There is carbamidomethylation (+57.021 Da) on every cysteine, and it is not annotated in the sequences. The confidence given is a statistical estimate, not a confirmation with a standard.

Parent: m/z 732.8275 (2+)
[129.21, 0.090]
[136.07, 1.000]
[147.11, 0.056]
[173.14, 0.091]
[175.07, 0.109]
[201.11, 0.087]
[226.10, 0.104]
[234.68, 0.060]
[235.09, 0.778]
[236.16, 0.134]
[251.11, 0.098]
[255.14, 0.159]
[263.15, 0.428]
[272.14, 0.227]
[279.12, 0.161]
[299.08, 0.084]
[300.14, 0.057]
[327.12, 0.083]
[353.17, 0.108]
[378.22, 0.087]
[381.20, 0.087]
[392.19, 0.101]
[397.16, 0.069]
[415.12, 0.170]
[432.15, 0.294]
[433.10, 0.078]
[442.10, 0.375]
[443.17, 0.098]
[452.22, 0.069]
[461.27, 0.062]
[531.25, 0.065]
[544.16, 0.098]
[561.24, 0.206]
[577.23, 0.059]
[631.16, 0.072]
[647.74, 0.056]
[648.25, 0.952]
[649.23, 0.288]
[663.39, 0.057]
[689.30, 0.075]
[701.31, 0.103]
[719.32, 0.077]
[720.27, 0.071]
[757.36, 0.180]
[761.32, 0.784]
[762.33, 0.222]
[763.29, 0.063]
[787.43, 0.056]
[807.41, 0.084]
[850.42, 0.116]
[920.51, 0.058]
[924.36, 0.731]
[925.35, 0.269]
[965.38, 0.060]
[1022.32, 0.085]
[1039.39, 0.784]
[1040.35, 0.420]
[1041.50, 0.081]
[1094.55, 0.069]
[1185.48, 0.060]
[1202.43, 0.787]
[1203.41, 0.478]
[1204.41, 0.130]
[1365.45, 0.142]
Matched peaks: {"175.07": "y1 +R", "272.14": "y2 +P", "432.15": "y3 +C", "561.24": "y4 +E", "648.25": "y5 +S", "761.32": "y6 +I", "381.20": "y6(2+)", "924.36": "y7 +Y", "1039.39": "y8 +D", "1202.43": "y9 +Y", "1365.45": "y10 +Y", "263.15": "b2 +VY", "255.14": "y2-NH3", "415.12": "y3-NH3", "544.16": "y4-NH3", "631.16": "y5-NH3", "1022.32": "y8-NH3", "1185.48": "y9-NH3", "235.09": "a2", "136.07": "imm(Y)", "433.10": "y3 iso1", "649.23": "y5 iso1", "762.33": "y6 iso1", "925.35": "y7 iso1", "1040.35": "y8 iso1", "1203.41": "y9 iso1"}
What it could be: {"VYYDYISECPR": "99%"}
Theoretical neutral mass: 1463.6391 Da
Mass error: +0.9 ppm
Matched intensity: 73%
From protein: Nuclease (SNase-like) (Tery_0881, Q117P1)
Location: 150-160
Residues the ladder does not order: none

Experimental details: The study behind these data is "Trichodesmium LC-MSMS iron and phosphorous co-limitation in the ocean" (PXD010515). The sample material stems from Trichodesmium erythraeum IMS101. Enzymatic digestion was performed using trypsin. Instrument used: Orbitrap Fusion. The fragment scans are low resolution (about ±0.5 m/z).